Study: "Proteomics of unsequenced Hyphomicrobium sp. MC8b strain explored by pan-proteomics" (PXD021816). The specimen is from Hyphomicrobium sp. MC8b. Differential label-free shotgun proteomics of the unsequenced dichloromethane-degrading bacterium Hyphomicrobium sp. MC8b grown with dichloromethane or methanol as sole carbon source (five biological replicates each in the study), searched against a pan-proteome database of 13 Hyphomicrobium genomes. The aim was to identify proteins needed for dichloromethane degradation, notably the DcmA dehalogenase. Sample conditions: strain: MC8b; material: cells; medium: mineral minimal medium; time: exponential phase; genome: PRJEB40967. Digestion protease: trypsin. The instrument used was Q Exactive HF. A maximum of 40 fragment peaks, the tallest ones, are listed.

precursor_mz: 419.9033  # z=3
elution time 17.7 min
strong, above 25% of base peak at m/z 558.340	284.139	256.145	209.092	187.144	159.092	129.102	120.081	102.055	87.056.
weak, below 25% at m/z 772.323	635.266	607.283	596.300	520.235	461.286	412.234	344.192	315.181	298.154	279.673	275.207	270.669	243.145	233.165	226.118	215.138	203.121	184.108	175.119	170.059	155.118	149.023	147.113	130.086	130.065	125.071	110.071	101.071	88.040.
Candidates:
1. NKTLENPWKK - 99%
Modified residues: none | Calculated mass: 1256.6877 Da | Error: +0.3 ppm | Explained intensity: 47% | Backbone bonds with an ion: 6 of 9 | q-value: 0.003 | Observed mass: 1256.688 Da
Fragment assignments:
a1 87.056
immonium E 102.055
y1-18 129.102
y1-17 130.086
y1 147.113
immonium W 159.092
b2-17 226.118
b2 243.145
y2 275.207
y4^2 279.673
b3 344.192
int. PWK 412.234
y3 461.286
y4 558.340